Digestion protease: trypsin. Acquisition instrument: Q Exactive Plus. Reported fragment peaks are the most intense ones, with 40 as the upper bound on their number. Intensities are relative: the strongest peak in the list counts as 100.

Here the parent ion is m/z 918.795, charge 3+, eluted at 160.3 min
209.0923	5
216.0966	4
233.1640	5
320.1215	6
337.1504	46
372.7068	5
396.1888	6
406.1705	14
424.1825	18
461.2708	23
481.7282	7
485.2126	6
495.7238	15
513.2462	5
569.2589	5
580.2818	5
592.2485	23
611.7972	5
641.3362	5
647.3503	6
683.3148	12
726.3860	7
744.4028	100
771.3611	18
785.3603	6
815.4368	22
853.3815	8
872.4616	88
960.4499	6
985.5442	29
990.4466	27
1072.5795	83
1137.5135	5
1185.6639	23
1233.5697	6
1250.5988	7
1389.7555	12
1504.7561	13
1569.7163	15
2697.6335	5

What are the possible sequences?
#1 (-17.03)-QPQSWKDHFIDGFISLGAPWGGSIK [high, 99%]

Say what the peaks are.
- 209.0923: b2
- 216.0966: QS internal
- 320.1215: b3-NH3
- 337.1504: b3
- 372.7068: y7++
- 396.1888: a4
- 406.1705: b4-H2O
- 424.1825: b4
- 461.2708: y5
- 485.2126: PWGGS internal
- 495.7238: b8++
- 513.2462: DHFI internal
- 569.2589: b9++
- 592.2485: b5-H2O
- 647.3503: y6
- 683.3148: b11++
- 726.3860: y7-H2O
- 744.4028: y7
- 785.3603: b13++
- 815.4368: y8
- 853.3815: b7
- 872.4616: y9
- 985.5442: y10
- 990.4466: b8
- 1072.5795: y11
- 1137.5135: b9
- 1185.6639: y12
- 1233.5697: b10-NH3
- 1250.5988: b10
- 1389.7555: y14
- 1569.7163: b13

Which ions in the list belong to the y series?
y5, y6, y7, y8, y9, y10, y11, y12 and y14.